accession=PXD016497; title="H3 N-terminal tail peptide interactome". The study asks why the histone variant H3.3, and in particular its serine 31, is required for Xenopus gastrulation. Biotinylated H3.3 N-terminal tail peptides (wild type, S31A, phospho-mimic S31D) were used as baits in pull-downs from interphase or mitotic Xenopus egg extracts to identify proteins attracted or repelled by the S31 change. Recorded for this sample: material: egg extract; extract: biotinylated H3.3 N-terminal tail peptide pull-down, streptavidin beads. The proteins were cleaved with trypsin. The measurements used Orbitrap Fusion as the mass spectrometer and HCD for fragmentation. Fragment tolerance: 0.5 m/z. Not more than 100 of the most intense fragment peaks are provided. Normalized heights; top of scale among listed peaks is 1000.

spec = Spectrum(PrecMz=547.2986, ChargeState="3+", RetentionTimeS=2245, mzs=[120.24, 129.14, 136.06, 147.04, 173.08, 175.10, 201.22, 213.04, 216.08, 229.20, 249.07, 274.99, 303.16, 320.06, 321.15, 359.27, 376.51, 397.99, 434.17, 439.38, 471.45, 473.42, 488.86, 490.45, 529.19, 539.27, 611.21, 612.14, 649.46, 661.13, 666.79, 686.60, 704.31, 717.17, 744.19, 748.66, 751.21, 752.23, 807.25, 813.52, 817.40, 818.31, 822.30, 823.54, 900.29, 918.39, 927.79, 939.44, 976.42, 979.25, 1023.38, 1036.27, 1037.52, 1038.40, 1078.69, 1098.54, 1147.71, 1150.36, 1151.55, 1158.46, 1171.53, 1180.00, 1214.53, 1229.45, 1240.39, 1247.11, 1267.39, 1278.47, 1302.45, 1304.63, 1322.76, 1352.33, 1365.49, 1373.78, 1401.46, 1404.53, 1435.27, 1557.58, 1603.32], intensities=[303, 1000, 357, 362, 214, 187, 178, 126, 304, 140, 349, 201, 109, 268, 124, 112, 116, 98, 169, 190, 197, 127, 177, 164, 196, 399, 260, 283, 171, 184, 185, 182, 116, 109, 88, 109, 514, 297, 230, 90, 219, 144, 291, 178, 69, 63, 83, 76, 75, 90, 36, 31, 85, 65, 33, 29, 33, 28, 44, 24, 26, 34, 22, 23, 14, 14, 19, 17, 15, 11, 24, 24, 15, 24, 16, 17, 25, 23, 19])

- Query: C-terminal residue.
  Lysine, written K.

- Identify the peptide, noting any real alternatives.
  #1 DGFVALSKAPDGHVVK (confidence 99%)

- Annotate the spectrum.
  120.24 -> Imm-F, 129.14 -> y1-H2O, 147.04 -> y1, 173.08 -> b2, 229.20 -> y2-NH3, 274.99 -> y8+++, 320.06 -> b3, 376.51 -> y7++, 539.27 -> y5, 611.21 -> y12++, 661.13 -> y13++, 751.21 -> y7, 752.23 -> y7 isotope, 822.30 -> y8, 1037.52 -> y10, 1038.40 -> y10 isotope, 1150.36 -> y11, 1158.46 -> b12

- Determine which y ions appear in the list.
  y1, y5, y7, y8, y10, y11, y12 and y13.

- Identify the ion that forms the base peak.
  For m/z 129.14, the assignment is y1-H2O: the last residue (K), charge 1+ after loss of water.

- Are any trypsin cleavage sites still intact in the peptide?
  1, on the C-terminal side of K8.